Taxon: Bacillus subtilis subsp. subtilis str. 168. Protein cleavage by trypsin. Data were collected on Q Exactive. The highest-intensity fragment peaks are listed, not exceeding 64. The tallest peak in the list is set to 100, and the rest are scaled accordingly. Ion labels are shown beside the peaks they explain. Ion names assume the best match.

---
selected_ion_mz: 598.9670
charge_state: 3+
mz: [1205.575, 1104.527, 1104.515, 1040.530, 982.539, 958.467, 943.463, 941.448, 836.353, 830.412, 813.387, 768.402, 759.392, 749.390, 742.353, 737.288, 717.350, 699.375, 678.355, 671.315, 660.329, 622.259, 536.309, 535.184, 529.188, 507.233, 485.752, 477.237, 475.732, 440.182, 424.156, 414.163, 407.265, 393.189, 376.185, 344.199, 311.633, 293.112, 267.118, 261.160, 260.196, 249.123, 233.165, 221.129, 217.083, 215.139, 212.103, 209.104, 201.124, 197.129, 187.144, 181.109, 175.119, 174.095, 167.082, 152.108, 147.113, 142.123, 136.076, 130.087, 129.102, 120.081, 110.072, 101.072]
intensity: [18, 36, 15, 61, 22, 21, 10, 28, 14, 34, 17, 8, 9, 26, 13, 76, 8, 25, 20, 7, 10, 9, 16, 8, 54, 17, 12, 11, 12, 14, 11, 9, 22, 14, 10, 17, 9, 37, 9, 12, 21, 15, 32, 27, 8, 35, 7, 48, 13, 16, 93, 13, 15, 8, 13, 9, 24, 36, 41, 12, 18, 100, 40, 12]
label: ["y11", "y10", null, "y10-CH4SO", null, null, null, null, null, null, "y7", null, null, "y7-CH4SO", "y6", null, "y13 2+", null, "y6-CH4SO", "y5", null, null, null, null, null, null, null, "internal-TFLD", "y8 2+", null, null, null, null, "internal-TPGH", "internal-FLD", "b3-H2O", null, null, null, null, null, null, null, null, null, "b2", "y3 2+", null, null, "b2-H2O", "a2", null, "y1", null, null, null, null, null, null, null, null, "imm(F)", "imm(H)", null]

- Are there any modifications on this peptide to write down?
  Yes. On the peptide: oxidation on M15.

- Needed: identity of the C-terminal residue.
  R, that is, arginine.

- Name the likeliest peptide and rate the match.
  ITFLDTPGHAAFTTM(+15.99)R (0.99)

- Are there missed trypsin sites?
  Missed cleavages: none.

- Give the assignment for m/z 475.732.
  What appears at m/z 475.732 is y8 2+, namely the last 8 residues (HAAFTTMR), charge 2+.

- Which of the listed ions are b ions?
  b2.